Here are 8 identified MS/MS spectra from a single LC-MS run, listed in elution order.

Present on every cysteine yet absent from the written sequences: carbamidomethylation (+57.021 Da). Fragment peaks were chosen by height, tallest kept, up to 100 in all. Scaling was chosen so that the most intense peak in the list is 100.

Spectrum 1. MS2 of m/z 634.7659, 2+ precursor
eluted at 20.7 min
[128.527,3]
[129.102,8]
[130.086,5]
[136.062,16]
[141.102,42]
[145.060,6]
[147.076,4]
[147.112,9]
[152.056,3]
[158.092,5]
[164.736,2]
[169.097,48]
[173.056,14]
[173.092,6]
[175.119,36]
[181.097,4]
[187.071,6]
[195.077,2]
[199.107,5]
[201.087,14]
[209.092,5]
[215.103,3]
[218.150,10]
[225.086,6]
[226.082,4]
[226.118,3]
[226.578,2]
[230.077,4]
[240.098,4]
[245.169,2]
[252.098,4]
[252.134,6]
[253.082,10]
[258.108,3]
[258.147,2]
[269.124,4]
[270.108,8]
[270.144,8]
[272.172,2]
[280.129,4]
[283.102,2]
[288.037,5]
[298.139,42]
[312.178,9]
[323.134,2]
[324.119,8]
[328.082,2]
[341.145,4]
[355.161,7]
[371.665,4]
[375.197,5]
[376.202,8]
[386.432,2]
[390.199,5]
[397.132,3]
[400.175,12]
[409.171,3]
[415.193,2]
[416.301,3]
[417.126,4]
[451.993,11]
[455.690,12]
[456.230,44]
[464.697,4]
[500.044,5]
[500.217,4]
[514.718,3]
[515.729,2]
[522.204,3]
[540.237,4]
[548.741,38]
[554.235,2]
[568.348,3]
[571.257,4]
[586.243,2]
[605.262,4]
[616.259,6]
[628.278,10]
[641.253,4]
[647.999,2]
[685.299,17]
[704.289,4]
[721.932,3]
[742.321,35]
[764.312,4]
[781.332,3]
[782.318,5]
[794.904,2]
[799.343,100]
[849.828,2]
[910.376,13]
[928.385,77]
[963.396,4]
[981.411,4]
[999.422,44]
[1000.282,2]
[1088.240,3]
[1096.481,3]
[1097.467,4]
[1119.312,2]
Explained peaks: 175.119 -> y1 +R | 312.178 -> y2 +H | 456.230 -> y4 +GS | 571.257 -> y5 +D | 628.278 -> y6 +G | 685.299 -> y7 +G | 742.321 -> y8 +G | 371.665 -> y8 2+ | 799.343 -> y9 +G | 400.175 -> y9 2+ | 928.385 -> y10 +E | 464.697 -> y10 2+ | 999.422 -> y11 +A | 500.217 -> y11 2+ | 1096.481 -> y12 +P | 548.741 -> y12 2+ | 173.056 -> b1 +[Carbamyl]-E | 270.108 -> b2 +P | 341.145 -> b3 +A | 641.253 -> b7 | 158.092 -> y1-NH3 | 554.235 -> y5-NH3 | 781.332 -> y9-H2O | 782.318 -> y9-NH3 | 910.376 -> y10-H2O | 455.690 -> y10-H2O 2+ | 981.411 -> y11-H2O | 252.098 -> b2-H2O | 323.134 -> b3-H2O | 145.060 -> a1 | 141.102 -> internal-PA-CO | 169.097 -> internal-PA | 173.092 -> internal-AE-CO | 187.071 -> internal-EG | 201.087 -> internal-AE | 230.077 -> internal-GGD | 240.098 -> internal-AEG-H2O | 258.108 -> internal-AEG | 280.129 -> internal-PAE-H2O | 298.139 -> internal-PAE | 355.161 -> internal-PAEG
Assignment: [Carbamyl]-EPAEGGGGDGSHR
Probability: 0.99
Formula: C48H73N19O22

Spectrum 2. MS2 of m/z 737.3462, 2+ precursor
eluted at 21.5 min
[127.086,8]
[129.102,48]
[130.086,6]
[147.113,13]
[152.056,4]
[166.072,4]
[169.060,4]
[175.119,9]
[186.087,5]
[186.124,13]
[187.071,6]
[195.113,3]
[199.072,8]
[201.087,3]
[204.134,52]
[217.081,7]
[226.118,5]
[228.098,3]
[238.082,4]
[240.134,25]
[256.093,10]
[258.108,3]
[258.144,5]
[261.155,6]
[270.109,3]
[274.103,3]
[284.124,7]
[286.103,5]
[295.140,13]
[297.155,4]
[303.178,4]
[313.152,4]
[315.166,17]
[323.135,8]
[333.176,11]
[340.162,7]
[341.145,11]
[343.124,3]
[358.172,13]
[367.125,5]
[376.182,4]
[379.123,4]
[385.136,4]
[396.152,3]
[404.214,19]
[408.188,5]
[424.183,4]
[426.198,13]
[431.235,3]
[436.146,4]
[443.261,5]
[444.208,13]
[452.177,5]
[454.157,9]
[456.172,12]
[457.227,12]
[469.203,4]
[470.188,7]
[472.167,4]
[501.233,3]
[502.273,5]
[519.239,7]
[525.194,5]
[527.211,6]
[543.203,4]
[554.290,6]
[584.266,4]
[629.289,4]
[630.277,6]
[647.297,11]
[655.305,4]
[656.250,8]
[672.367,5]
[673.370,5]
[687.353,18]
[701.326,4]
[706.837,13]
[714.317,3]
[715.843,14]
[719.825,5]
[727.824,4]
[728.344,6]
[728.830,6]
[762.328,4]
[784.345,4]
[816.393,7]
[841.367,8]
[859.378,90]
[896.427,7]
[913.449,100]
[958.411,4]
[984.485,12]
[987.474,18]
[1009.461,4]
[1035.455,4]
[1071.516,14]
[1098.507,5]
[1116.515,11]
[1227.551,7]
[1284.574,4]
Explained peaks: 147.113 -> y1 +K | 204.134 -> y2 +G | 333.176 -> y3 +E | 404.214 -> y4 +A | 519.239 -> y5 +D | 647.297 -> y6 +Q | 762.328 -> y7 +D | 859.378 -> y8 +P | 987.474 -> y9 +K | 1116.515 -> y10 +E | 358.172 -> b3 +[Carbamyl]-EGK | 129.102 -> y1-H2O | 130.086 -> y1-NH3 | 186.124 -> y2-H2O | 315.166 -> y3-H2O | 501.233 -> y5-H2O | 629.289 -> y6-H2O | 630.277 -> y6-NH3 | 841.367 -> y8-H2O | 1098.507 -> y10-H2O | 340.162 -> b3-H2O | 341.145 -> b3-NH3 | 469.203 -> b4-H2O | 470.188 -> b4-NH3 | 728.344 -> precursor-H2O 2+ | 728.830 -> precursor-NH3 2+ | 258.108 -> internal-AEG | 443.261 -> internal-GKEK | 456.172 -> internal-PDQD | 527.211 -> internal-PDQDA | 656.250 -> internal-PDQDAE
Assignment: [Carbamyl]-EGKEKPDQDAEGK
Probability: 0.85
Close rivals: EGK[Carbamyl]EKPDQDAEGK 0.15
Formula: C59H96N18O26

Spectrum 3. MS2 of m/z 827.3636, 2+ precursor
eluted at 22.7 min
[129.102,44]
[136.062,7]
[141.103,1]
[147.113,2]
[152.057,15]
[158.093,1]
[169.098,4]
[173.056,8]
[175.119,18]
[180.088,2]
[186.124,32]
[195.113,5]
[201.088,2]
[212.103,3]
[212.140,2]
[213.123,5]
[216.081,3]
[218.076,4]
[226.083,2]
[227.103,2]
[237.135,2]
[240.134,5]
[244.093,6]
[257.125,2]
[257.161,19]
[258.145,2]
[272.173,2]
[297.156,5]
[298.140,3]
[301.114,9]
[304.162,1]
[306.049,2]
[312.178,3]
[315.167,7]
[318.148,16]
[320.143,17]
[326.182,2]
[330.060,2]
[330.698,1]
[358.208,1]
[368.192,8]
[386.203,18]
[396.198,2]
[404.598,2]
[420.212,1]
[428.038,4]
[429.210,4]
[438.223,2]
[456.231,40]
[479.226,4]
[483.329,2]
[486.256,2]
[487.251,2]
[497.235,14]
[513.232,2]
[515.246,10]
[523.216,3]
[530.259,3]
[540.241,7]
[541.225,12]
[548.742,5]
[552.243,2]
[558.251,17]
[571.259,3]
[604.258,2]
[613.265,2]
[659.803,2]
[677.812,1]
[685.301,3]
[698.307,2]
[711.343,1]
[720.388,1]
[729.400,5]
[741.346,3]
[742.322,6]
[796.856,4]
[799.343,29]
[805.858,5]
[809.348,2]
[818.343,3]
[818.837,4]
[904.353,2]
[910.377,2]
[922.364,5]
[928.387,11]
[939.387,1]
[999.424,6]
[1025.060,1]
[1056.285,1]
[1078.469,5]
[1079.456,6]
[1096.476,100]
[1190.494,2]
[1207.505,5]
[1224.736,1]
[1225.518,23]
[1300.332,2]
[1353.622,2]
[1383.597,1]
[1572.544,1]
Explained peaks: 175.119 -> y1 +R | 312.178 -> y2 +H | 456.231 -> y4 +GS | 571.259 -> y5 +D | 685.301 -> y7 +GG | 742.322 -> y8 +G | 799.343 -> y9 +G | 928.387 -> y10 +E | 999.424 -> y11 +A | 1096.476 -> y12 +P | 548.742 -> y12 2+ | 1225.518 -> y13 +E | 613.265 -> y13 2+ | 1353.622 -> y14 +K | 741.346 -> y16 2+ +AG | 173.056 -> b1 +[Carbamyl]-E | 244.093 -> b2 +A | 301.114 -> b3 +G | 429.210 -> b4 +K | 558.251 -> b5 +E | 158.093 -> y1-NH3 | 438.223 -> y4-H2O | 910.377 -> y10-H2O | 1078.469 -> y12-H2O | 1079.456 -> y12-NH3 | 1207.505 -> y13-H2O | 604.258 -> y13-H2O 2+ | 226.083 -> b2-H2O | 540.241 -> b5-H2O | 541.225 -> b5-NH3 | 530.259 -> a5 | 141.103 -> internal-PA-CO | 169.098 -> internal-PA | 186.124 -> internal-GK | 201.088 -> internal-AE | 227.103 -> internal-EP | 240.134 -> internal-KE-H2O | 257.161 -> internal-AGK | 258.145 -> internal-KE | 297.156 -> internal-GKE-H2O | 298.140 -> internal-EPA | 315.167 -> internal-GKE | 386.203 -> internal-AGKE
Assignment: [Carbamyl]-EAGKEPAEGGGGDGSHR
Probability: 0.99
Formula: C64H100N24O28

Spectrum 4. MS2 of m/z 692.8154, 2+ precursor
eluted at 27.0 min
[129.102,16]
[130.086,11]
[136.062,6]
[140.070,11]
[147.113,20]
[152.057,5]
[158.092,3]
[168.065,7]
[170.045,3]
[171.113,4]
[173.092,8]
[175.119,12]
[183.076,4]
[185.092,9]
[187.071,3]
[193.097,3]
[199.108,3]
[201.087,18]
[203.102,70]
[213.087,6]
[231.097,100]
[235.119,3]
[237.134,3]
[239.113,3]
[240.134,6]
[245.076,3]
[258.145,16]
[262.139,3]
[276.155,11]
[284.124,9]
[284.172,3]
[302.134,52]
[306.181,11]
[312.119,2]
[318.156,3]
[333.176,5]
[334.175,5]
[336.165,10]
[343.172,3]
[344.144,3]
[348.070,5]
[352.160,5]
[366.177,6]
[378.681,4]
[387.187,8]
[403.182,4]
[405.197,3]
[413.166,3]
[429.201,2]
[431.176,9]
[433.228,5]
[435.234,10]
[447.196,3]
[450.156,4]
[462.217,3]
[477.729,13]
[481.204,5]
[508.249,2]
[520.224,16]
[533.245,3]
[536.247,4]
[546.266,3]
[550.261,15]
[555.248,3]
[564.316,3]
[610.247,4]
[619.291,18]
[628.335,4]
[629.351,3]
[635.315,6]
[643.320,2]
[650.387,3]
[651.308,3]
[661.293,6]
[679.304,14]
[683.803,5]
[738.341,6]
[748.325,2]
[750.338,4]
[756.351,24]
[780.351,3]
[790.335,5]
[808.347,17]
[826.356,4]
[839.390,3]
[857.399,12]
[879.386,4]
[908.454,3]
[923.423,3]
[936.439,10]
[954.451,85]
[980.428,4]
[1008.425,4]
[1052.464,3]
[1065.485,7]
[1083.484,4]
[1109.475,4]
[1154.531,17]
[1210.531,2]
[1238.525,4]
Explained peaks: 147.113 -> y1 +K | 276.155 -> y2 +E | 405.197 -> y3 +E | 520.224 -> y4 +N[Deamidated] | 619.291 -> y5 +V | 756.351 -> y6 +H | 378.681 -> y6 2+ | 857.399 -> y7 +T | 429.201 -> y7 2+ | 954.451 -> y8 +P | 477.729 -> y8 2+ | 1083.484 -> y9 +E | 1154.531 -> y10 +A | 231.097 -> b2 +TE | 302.134 -> b3 +A | 431.176 -> b4 +E | 980.428 -> b9 | 1109.475 -> b10 +E | 1238.525 -> b11 +E | 129.102 -> y1-H2O | 130.086 -> y1-NH3 | 258.145 -> y2-H2O | 387.187 -> y3-H2O | 738.341 -> y6-H2O | 839.390 -> y7-H2O | 936.439 -> y8-H2O | 1065.485 -> y9-H2O | 533.245 -> y9-H2O 2+ | 213.087 -> b2-H2O | 284.124 -> b3-H2O | 413.166 -> b4-H2O | 748.325 -> b7-H2O | 203.102 -> a2 | 403.182 -> a4 | 683.803 -> precursor-H2O 2+ | 171.113 -> internal-PT-CO | 173.092 -> internal-EA-CO | 183.076 -> internal-EA-H2O | 199.108 -> internal-PT | 201.087 -> internal-EA | 237.134 -> internal-HV | 239.113 -> internal-TH | 245.076 -> internal-N[Deamidated]E | 318.156 -> internal-PTH-H2O | 336.165 -> internal-PTH | 344.144 -> internal-VN[Deamidated]E | 352.160 -> internal-HVN[Deamidated] | 435.234 -> internal-PTHV | 481.204 -> internal-HVN[Deamidated]E | 550.261 -> internal-PTHVN[Deamidated] | 679.304 -> internal-PTHVN[Deamidated]E
Assignment: TEAEPTHVN[Deamidated]EEK
Probability: 0.99
Formula: C57H89N15O25

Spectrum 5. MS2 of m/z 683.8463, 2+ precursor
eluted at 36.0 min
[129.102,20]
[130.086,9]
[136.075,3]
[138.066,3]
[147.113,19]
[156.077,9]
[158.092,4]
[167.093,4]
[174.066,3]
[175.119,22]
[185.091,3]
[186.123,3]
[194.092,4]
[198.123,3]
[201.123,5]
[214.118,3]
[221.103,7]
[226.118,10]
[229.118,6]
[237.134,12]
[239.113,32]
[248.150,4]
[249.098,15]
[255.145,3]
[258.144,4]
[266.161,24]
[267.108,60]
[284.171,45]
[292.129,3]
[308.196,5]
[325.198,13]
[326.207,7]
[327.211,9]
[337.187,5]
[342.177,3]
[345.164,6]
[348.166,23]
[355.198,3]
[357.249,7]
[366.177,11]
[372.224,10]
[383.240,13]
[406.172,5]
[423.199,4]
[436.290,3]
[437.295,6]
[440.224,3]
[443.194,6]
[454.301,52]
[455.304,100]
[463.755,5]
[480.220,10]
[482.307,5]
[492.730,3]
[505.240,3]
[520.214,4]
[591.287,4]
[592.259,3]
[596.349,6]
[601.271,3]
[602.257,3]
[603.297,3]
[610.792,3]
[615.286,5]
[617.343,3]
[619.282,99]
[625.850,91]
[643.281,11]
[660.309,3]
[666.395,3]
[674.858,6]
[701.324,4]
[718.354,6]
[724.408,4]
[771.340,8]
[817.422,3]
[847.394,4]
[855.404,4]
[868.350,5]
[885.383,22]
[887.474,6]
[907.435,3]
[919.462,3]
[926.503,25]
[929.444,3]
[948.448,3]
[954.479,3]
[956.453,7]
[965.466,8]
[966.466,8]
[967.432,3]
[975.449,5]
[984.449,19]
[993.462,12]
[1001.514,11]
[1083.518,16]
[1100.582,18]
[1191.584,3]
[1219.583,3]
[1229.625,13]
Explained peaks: 147.113 -> y1 +K | 284.171 -> y2 +H | 383.240 -> y3 +V | 482.307 -> y4 +V | 596.349 -> y5 +N | 724.408 -> y6 +Q | 887.474 -> y7 +Y | 1001.514 -> y8 +N | 1100.582 -> y9 +V | 1229.625 -> y10 +E | 267.108 -> b2 +HE | 366.177 -> b3 +V | 480.220 -> b4 +N | 643.281 -> b5 +Y | 771.340 -> b6 +Q | 885.383 -> b7 +N | 443.194 -> b7 2+ | 984.449 -> b8 +V | 492.730 -> b8 2+ | 1083.518 -> b9 +V | 610.792 -> b10 2+ +H | 129.102 -> y1-H2O | 130.086 -> y1-NH3 | 266.161 -> y2-H2O | 249.098 -> b2-H2O | 348.166 -> b3-H2O | 868.350 -> b7-NH3 | 967.432 -> b8-NH3 | 239.113 -> a2 | 615.286 -> a5 | 956.453 -> a8 | 342.177 -> internal-QNV | 406.172 -> internal-NYQ | 505.240 -> internal-VNYQ | 520.214 -> internal-NYQN | 136.075 -> imm(Y)
Assignment: HEVNYQNVVHK
Probability: 0.99
Formula: C60H91N19O18

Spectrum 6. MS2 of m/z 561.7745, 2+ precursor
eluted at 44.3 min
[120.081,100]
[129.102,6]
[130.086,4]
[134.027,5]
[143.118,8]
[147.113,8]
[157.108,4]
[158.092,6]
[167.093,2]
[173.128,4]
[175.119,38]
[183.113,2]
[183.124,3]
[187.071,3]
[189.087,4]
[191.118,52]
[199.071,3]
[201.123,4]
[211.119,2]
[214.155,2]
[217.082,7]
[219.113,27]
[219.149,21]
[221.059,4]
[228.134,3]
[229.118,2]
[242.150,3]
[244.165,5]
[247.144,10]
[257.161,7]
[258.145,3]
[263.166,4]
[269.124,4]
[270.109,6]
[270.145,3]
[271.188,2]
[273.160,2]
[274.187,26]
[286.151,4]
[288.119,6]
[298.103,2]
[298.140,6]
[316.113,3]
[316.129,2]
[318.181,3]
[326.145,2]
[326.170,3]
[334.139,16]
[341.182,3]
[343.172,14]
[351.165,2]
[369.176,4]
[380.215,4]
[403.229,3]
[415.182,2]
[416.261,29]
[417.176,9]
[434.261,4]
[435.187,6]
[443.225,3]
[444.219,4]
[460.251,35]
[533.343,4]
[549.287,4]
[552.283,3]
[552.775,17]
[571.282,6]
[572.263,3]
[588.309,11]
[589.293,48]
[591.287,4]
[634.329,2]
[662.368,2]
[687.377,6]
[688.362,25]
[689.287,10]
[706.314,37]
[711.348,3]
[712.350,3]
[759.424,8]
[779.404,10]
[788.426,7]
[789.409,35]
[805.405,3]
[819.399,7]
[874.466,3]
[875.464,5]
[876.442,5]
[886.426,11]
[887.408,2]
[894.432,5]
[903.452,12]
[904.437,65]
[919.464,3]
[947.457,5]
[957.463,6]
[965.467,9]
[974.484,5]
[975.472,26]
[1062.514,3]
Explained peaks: 175.119 -> y1 +R | 274.187 -> y2 +V | 403.229 -> y3 +E | 460.251 -> y4 +G | 589.293 -> y5 +Q[Deamidated] | 688.362 -> y6 +V | 789.409 -> y7 +T | 904.437 -> y8 +D | 975.472 -> y9 +A | 219.113 -> b2 +FA | 334.139 -> b3 +D | 435.187 -> b4 +T | 157.108 -> y1-H2O | 158.092 -> y1-NH3 | 257.161 -> y2-NH3 | 443.225 -> y4-NH3 | 571.282 -> y5-H2O | 572.263 -> y5-NH3 | 886.426 -> y8-H2O | 887.408 -> y8-NH3 | 957.463 -> y9-H2O | 316.129 -> b3-H2O | 417.176 -> b4-H2O | 191.118 -> a2 | 552.775 -> precursor-H2O 2+ | 173.128 -> internal-TV-CO | 183.113 -> internal-TV-H2O | 187.071 -> internal-AD | 189.087 -> internal-DT-CO | 199.071 -> internal-DT-H2O | 201.123 -> internal-TV | 217.082 -> internal-DT | 229.118 -> internal-VQ[Deamidated] | 270.109 -> internal-ADT-H2O | 288.119 -> internal-ADT | 298.103 -> internal-Q[Deamidated]GE-H2O | 316.113 -> internal-Q[Deamidated]GE | 415.182 -> internal-VQ[Deamidated]GE | 120.081 -> imm(F)
Assignment: FADTVQ[Deamidated]GEVR
Probability: 0.99
Formula: C48H75N13O18

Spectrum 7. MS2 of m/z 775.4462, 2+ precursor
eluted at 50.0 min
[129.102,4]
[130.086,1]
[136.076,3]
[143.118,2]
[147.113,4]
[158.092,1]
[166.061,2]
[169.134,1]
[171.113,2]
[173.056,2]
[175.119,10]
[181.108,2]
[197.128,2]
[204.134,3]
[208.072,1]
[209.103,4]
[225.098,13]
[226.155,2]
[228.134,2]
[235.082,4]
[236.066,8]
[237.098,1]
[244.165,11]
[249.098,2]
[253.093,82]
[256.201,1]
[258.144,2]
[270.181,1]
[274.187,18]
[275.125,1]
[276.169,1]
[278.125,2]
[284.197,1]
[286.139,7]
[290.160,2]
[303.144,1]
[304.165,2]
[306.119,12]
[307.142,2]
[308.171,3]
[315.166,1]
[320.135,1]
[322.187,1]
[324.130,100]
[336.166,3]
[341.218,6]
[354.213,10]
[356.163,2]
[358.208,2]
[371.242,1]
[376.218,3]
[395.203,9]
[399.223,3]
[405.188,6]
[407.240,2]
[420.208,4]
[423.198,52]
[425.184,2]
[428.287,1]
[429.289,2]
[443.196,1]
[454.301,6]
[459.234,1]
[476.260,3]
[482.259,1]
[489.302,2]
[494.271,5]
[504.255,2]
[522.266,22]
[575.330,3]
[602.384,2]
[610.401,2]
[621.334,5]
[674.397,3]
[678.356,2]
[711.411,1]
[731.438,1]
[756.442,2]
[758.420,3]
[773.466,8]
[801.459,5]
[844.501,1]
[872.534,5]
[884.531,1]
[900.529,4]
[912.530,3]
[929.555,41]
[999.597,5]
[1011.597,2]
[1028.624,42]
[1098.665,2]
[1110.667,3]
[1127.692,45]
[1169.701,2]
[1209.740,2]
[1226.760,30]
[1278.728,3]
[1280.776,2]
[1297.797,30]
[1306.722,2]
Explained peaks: 147.113 -> y1 +K | 244.165 -> y2 +P | 454.301 -> y4 +PL | 610.401 -> y5 +R | 773.466 -> y6 +Y | 872.534 -> y7 +V | 929.555 -> y8 +G | 1028.624 -> y9 +V | 1127.692 -> y10 +V | 1226.760 -> y11 +V | 1297.797 -> y12 +A | 253.093 -> b2 +DH | 324.130 -> b3 +A | 423.198 -> b4 +V | 522.266 -> b5 +V | 621.334 -> b6 +V | 678.356 -> b7 +G | 1306.722 -> b12 | 129.102 -> y1-H2O | 130.086 -> y1-NH3 | 226.155 -> y2-H2O | 756.442 -> y6-NH3 | 912.530 -> y8-NH3 | 1011.597 -> y9-NH3 | 1110.667 -> y10-NH3 | 1209.740 -> y11-NH3 | 1280.776 -> y12-NH3 | 235.082 -> b2-H2O | 306.119 -> b3-H2O | 405.188 -> b4-H2O | 504.255 -> b5-H2O | 225.098 -> a2 | 395.203 -> a4 | 494.271 -> a5 | 1278.728 -> a12 | 143.118 -> internal-AV-CO | 171.113 -> internal-AV | 181.108 -> internal-HA-CO | 209.103 -> internal-HA | 270.181 -> internal-AVV | 308.171 -> internal-HAV | 407.240 -> internal-HAVV | 476.260 -> internal-GVYR | 136.076 -> imm(Y)
Assignment: DHAVVVGVYRPLPK
Probability: 0.99
Formula: C72H116N20O18

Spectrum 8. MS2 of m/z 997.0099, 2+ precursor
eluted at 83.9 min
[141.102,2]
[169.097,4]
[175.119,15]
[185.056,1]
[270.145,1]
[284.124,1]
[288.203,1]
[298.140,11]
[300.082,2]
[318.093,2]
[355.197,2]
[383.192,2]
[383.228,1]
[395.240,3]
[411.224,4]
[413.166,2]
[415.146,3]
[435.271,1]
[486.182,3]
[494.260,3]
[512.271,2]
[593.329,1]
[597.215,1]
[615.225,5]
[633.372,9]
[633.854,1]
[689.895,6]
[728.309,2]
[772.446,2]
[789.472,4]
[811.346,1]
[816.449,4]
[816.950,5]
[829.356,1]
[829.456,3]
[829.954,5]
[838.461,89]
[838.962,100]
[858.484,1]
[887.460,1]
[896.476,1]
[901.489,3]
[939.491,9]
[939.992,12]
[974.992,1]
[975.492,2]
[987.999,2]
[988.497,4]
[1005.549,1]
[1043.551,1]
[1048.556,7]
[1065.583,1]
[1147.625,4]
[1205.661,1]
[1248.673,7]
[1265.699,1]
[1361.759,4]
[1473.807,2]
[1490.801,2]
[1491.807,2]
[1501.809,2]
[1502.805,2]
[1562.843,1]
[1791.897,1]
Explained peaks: 175.119 -> y1 +R | 288.203 -> y2 +L | 435.271 -> y3 +F | 633.372 -> y5 +PT | 789.472 -> y6 +R | 1065.583 -> y8 +FE | 1265.699 -> y10 +TV | 689.895 -> y11 2+ +L | 838.461 -> y14 2+ +PAE | 939.491 -> y16 2+ +SD | 318.093 -> b3 +DSD | 415.146 -> b4 +P | 486.182 -> b5 +A | 615.225 -> b6 +E | 728.309 -> b7 +L | 829.356 -> b8 +T | 772.446 -> y6-NH3 | 901.489 -> y7-NH3 | 1048.556 -> y8-NH3 | 1147.625 -> y9-NH3 | 1248.673 -> y10-NH3 | 1361.759 -> y11-NH3 | 1490.801 -> y12-NH3 | 829.456 -> y14-H2O 2+ | 829.954 -> y14-NH3 2+ | 887.460 -> y15-NH3 2+ | 185.056 -> b2-H2O | 300.082 -> b3-H2O | 597.215 -> b6-H2O | 811.346 -> b8-H2O | 987.999 -> precursor-H2O 2+ | 988.497 -> precursor-NH3 2+ | 141.102 -> internal-PA-CO | 169.097 -> internal-PA | 284.124 -> internal-DPA | 298.140 -> internal-PAE | 411.224 -> internal-PAEL | 413.166 -> internal-DPAE | 512.271 -> internal-PAELT | 838.962 -> y14 2+ iso1 | 939.992 -> y16 2+ iso1 | 1491.807 -> y12-NH3 iso1
Assignment: DSDPAELTVFERPTFLR
Probability: 0.99
Formula: C89H137N23O29

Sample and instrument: Taxonomy: Homo sapiens. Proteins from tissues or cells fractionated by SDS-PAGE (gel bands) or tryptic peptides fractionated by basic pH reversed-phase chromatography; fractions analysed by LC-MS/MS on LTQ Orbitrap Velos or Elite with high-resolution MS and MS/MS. Sample details: clinical group: histologically normal; time: fetal; material: brain; extract: basic reversed-phase peptide fractionation; method: basic reversed-phase fractionation, LTQ Orbitrap Elite; fraction: 22. Protein cleavage by trypsin. Ions fragmented via HCD.